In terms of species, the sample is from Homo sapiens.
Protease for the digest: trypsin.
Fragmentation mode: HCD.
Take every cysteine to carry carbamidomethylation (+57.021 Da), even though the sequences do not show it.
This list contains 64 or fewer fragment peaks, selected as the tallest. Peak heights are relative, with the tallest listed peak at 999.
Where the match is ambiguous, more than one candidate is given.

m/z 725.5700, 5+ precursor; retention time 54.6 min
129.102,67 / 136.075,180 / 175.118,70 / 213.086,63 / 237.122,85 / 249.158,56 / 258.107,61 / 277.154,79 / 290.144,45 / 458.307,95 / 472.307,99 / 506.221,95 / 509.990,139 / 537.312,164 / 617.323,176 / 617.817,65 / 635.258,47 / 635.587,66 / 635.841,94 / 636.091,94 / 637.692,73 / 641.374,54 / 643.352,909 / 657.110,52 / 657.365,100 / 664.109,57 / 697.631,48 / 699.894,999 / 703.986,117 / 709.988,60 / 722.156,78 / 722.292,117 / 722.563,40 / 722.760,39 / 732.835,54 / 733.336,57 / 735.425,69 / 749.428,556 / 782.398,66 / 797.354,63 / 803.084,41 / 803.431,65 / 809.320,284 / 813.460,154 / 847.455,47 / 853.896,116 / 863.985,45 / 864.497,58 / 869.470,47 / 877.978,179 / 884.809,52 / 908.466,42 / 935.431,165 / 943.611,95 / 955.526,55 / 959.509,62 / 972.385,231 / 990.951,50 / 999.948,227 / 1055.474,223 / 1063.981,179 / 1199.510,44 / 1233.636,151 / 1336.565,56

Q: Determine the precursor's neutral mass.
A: Multiplying (m/z − 1.00728) by 5 gives a neutral mass of 3622.814 Da.

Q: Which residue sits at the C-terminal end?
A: Arginine, symbol R.

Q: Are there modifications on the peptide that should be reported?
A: No modifications to list.

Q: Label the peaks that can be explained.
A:
| m/z | ion |
|---|---|
| 136.075 | Y immonium |
| 175.118 | y1 |
| 213.086 | int(PD) |
| 249.158 | int(YL-CO) |
| 258.107 | int(QE) |
| 277.154 | int(YL) |
| 290.144 | y2 |
| 506.221 | y4 |
| 537.312 | b9++ |
| 635.258 | y5 |
| 643.352 | b11++ |
| 699.894 | b12++ |
| 722.156 | precursor-NH3^5 |
| 722.292 | y6 |
| 732.835 | y12++ |
| 733.336 | y12++ isotope |
| 749.428 | b13++ |
| 797.354 | y13++ |
| 809.320 | y7 |
| 813.460 | b14++ |
| 853.896 | y14++ |
| 869.470 | b15-NH3++ |
| 877.978 | b15++ |
| 884.809 | b22+++ |
| 935.431 | y15++ |
| 959.509 | b16++ |
| 972.385 | y8 |
| 990.951 | y16-H2O++ |
| 999.948 | y16++ |
| 1055.474 | y17-NH3++ |
| 1063.981 | y17++ |
| 1199.510 | y10 |
| 1336.565 | y11 |

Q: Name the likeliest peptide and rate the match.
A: RGQSIRYLVPDLVQEYIEKHNLYSSESEDR [probable]

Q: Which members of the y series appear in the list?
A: y1, y2, y4, y5, y6, y7, y8, y10, y11, y12, y13, y14, y15, y16 and y17.

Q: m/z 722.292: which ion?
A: At m/z 722.292 the ion is y6, which denotes the last 6 residues (SESEDR), charge 1+.

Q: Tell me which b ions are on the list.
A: b9, b11, b12, b13, b14, b15, b16 and b22.

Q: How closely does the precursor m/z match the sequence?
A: Using the theoretical m/z of 725.5676, one obtains an error of +3.3 ppm.